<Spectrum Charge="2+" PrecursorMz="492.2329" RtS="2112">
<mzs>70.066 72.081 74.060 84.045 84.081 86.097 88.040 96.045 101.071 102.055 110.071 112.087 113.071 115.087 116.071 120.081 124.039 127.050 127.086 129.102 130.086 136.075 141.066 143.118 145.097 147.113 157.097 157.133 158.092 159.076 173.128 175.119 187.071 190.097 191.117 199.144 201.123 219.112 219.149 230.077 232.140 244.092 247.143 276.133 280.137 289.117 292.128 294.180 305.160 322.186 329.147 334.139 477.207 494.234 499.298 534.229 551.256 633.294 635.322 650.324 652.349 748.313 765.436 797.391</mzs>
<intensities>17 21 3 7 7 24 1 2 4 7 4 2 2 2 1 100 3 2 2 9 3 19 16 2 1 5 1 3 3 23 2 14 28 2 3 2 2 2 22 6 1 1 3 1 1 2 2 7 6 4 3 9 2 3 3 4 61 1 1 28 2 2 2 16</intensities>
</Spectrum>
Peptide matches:
1) GEFVGD[Carbamidomethyl]FR: probable, 90%
Elemental formula: C44H62N12O14
Share of listed intensity explained: 71%
Cleavages seen: 6 of 7
Measured neutral mass: 982.451 Da
Stretches of unproven order: G1-E2
Ions assigned:
| m/z | ion |
|---|---|
| 72.081 | immonium V |
| 84.045 | immonium E-H2O |
| 102.055 | immonium E |
| 112.087 | immonium R-NH3 |
| 120.081 | immonium F |
| 129.102 | internal-VG-CO |
| 157.097 | internal-VG |
| 158.092 | y1-NH3 |
| 159.076 | a2 |
| 175.119 | y1 |
| 187.071 | b2 |
| 219.149 | internal-FV-CO |
| 230.077 | internal-GD[Carbamidomethyl] |
| 247.143 | internal-FV |
| 276.133 | y4 2+ |
| 305.160 | y2-NH3 |
| 322.186 | y2 |
| 329.147 | internal-VGD[Carbamidomethyl] |
| 334.139 | b3 |
| 477.207 | y3-NH3 |
| 494.234 | y3 |
| 534.229 | y4-NH3 |
| 551.256 | y4 |
| 633.294 | y5-NH3 |
| 650.324 | y5 |
| 797.391 | y6 |

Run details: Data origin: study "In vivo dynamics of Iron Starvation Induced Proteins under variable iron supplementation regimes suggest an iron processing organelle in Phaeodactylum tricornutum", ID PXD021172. The biological source of the sample is Phaeodactylum tricornutum. Experimental condition: material: cells. The peptides result from digestion with trypsin. Instrument of acquisition: Q Exactive Plus.